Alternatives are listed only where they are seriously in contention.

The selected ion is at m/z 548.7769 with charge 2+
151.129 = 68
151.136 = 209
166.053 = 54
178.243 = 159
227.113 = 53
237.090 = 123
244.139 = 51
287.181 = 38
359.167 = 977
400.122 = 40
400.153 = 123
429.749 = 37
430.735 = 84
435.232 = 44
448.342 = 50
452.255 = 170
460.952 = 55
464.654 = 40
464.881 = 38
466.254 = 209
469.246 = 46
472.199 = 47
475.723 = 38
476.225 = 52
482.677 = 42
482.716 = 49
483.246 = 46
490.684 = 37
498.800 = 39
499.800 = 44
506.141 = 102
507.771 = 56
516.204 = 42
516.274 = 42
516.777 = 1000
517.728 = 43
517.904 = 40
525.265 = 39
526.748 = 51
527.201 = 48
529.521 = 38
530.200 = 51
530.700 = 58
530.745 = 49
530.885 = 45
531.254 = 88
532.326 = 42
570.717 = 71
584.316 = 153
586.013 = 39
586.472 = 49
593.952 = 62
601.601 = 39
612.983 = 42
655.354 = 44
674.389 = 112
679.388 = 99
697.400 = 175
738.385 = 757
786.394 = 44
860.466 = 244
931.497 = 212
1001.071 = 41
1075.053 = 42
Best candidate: SRDPKLYAM(+15.99) [0.99]
Modified residues: oxidation on M9; Formula: C47H77N13O15S; Calculated monoisotopic mass: 1095.5383 Da; Error: +0.9 ppm; Intensity explained: 62%; Bonds covered: 6 of 8; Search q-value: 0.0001; Protein match: Phosphatidylinositol 4,5-bisphosphate 3-kinase catalytic subunit gamma isoform (PIK3CG, P48736); Position in protein: 190-198; Protein's organism: Homo sapiens; Neutral mass: 1095.539 Da
Peak annotations: 166.05 [y1], 237.09 [y2], 400.15 [y3], 738.39 [y6], 244.14 [b2], 359.17 [b3], 584.32 [b5], 697.40 [b6], 860.47 [b7], 430.74 [b7^2+], 931.50 [b8], 466.25 [b8^2+], 674.39 [y6-CH4SO], 227.11 [b2-NH3], 679.39 [b6-H2O], 516.78 [parent-CH4SO^2+]

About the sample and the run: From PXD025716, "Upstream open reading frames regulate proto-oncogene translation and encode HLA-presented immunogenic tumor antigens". This sample is of Homo sapiens origin. The sample: material: CD34-enriched hematopoietic progenitor cells from mobilized blood; clinical group: benign (no hematological malignancy); extract: HLA class I peptides (W6/32 immunoaffinity); method: nano-LC-MS/MS, Orbitrap Fusion Lumos, CID, positive. The experiment did not involve protease digestion of the sample. Fragmentation was carried out by CID.